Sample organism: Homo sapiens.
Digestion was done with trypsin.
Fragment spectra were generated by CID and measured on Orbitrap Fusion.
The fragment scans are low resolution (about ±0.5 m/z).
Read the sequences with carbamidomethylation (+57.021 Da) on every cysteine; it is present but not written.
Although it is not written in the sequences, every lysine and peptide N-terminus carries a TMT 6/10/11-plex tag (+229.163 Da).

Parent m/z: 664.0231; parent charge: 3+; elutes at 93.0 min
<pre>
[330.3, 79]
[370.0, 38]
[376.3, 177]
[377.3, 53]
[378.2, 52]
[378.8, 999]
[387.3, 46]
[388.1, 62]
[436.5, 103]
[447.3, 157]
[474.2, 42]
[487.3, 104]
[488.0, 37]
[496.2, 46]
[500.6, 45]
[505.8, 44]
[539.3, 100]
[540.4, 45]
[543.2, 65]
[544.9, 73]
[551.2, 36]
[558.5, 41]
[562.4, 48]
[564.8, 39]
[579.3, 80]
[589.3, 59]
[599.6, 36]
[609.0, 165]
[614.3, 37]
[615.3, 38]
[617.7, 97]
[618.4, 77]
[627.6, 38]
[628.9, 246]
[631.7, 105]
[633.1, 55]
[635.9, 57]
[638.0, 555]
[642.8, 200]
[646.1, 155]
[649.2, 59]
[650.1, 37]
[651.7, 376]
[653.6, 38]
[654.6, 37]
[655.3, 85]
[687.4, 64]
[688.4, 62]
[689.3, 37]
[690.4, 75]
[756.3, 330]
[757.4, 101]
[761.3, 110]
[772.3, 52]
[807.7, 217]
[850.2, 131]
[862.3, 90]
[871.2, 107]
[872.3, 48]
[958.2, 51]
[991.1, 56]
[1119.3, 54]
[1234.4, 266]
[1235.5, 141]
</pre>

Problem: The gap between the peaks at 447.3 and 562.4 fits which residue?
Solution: The match is aspartate (D): gap 115.1, residue mass 115.0.

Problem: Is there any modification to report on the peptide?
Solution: None.

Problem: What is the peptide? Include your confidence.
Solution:
#1 ELAFATEQDPPDAK | high, 99%

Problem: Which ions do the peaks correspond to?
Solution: 376.3 = y1, 377.3 = y1 isotope, 378.8 = y5++, 436.5 = y6++, 447.3 = y2, 487.3 = b7-H2O++, 496.2 = b7++, 543.2 = b3, 562.4 = y3, 564.8 = y8++, 609.0 = b9-H2O++, 615.3 = y9++, 617.7 = b9++, 690.4 = b4, 756.3 = y5, 757.4 = y5 isotope, 761.3 = b5, 772.3 = b12++, 862.3 = b6, 871.2 = y6, 872.3 = y6 isotope, 1119.3 = b8, 1234.4 = b9, 1235.5 = b9 isotope